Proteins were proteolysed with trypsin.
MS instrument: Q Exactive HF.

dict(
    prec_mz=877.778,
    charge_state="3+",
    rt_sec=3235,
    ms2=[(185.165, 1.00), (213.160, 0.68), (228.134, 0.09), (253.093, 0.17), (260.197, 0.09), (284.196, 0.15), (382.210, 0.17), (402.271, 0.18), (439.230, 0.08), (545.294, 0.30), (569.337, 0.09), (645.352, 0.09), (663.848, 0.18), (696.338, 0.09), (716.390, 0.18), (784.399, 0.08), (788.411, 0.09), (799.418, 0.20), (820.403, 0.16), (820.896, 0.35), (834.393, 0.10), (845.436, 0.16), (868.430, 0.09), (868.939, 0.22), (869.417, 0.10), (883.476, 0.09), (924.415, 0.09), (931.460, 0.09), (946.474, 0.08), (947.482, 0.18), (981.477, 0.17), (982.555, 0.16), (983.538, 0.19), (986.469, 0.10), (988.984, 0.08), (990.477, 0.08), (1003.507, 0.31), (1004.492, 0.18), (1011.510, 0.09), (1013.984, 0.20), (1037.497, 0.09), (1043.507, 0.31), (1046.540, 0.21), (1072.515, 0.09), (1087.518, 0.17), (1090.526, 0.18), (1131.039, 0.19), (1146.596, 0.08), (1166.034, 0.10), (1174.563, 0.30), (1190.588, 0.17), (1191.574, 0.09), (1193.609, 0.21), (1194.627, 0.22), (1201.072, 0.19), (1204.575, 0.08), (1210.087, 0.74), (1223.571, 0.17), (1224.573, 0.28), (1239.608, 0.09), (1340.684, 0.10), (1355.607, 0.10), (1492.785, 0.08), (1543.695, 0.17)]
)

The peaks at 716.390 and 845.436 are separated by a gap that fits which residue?
With a residue mass of 129.043, glutamate (E) matches the gap of 129.046.

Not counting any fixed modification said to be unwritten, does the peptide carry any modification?
Nope.

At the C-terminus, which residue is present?
Lysine (K).

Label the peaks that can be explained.
y2 +IK 260.20; y4 +AA 402.27; y6 +NE 645.35; y7 +A 716.39; y8 +E 845.44; y9 +T 946.47; y10 +G 1003.51; y11 +S 1090.53; y12 +N 1204.58; y19^2 1013.98; y20^2 +F 1087.52; y21^2 +S 1131.04; y22^2 +S 1174.56; y23^2 +A 1210.09; b2 +LV 213.16; b3 +A 284.20; b9 947.48; b10 +V 1046.54; b11 +F 1193.61; b12 +F 1340.68; y10-NH3 986.47; y11-H2O 1072.52; y16-NH3^2 834.39; y22-NH3^2 1166.03; y23-H2O^2 1201.07; a2 185.17

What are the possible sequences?
LVASSFADRVFFSNSGTEANEAAIK (prob. 90%)

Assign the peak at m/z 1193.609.
The signal at m/z 1193.609 corresponds to b11, namely the first 11 residues (LVASSFADRVF), charge 1+.

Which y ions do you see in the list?
y2, y4, y6, y7, y8, y9, y10, y11, y12, y19, y20, y21, y22 and y23.

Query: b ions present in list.
b2, b3, b9, b10, b11 and b12.

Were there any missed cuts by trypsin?
The peptide has 1, after R9.